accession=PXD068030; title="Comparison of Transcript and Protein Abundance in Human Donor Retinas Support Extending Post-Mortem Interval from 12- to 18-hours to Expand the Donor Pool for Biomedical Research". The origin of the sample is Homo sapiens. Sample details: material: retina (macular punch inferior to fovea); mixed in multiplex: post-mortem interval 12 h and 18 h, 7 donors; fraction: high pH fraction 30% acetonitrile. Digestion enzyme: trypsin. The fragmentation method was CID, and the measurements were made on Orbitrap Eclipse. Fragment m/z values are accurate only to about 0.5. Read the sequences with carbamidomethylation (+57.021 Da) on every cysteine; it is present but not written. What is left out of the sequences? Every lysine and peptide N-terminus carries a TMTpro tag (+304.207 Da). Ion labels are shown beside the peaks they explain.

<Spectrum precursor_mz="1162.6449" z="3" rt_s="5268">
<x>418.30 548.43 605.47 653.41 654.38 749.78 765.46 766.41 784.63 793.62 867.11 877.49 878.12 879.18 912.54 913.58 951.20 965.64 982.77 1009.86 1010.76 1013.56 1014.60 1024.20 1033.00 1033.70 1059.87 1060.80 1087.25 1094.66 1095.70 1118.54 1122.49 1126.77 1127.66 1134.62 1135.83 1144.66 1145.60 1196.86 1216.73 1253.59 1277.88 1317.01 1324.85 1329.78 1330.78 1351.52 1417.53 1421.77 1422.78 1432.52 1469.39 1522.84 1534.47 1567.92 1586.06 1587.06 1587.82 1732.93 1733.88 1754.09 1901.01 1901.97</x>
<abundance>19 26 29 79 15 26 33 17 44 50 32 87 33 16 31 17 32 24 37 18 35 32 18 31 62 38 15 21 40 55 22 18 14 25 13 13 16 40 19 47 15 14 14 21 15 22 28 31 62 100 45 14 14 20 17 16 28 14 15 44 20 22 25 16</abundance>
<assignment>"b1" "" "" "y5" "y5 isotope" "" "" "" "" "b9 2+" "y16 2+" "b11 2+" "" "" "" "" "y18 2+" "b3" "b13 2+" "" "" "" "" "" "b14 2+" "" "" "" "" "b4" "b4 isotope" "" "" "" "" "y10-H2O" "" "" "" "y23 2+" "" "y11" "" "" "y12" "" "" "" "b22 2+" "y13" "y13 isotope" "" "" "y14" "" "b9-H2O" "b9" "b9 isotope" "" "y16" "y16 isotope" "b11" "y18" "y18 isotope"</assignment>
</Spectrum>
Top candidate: IKDEPPPLSPAPLTPATPSSLDPFFSR (0.90)
Calculated mass: 3484.9103 Da; Precursor mass error: +0.7 ppm; Precursor neutral mass: 3484.913 Da; Peptide ends: one end was not made by the enzyme; Order taken from the database: K2-D3, P5-S9, P10-A11, P12-L13, T17-D22, P23-R27